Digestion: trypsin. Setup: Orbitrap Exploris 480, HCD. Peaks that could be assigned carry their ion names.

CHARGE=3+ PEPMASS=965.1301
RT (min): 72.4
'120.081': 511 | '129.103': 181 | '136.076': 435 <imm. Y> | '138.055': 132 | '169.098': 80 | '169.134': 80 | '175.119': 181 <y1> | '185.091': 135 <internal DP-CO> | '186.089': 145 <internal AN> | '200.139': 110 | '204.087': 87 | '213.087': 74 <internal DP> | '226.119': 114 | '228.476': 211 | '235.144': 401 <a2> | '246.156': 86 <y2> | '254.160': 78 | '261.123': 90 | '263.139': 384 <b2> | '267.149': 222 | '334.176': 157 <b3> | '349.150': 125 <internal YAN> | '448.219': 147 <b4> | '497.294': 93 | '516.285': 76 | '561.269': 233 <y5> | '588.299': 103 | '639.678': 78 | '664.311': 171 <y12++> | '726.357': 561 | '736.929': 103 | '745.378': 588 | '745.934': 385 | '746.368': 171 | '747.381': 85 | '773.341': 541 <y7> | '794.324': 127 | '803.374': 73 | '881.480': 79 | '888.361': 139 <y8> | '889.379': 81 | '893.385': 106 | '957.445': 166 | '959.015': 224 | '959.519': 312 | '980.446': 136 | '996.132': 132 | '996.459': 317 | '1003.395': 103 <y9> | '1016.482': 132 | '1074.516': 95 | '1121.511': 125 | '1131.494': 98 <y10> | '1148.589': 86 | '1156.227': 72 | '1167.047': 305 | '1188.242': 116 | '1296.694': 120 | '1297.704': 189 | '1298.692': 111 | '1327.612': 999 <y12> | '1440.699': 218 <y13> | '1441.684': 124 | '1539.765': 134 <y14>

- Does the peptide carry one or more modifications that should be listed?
  No, none to report.

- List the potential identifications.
  VYANIGEDTYDIVIPVKDDPDEGEAR
Conf.: 99%

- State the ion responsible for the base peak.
  m/z 1327.612 is identified as y12, representing the last 12 residues (PVKDDPDEGEAR), charge 1+.

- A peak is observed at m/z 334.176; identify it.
  m/z 334.176 is due to b3, that is, the first 3 residues (VYA), charge 1+.

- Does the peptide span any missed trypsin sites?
  n = 1; after K17.

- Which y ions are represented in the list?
  y1, y2, y5, y7, y8, y9, y10, y12, y13 and y14.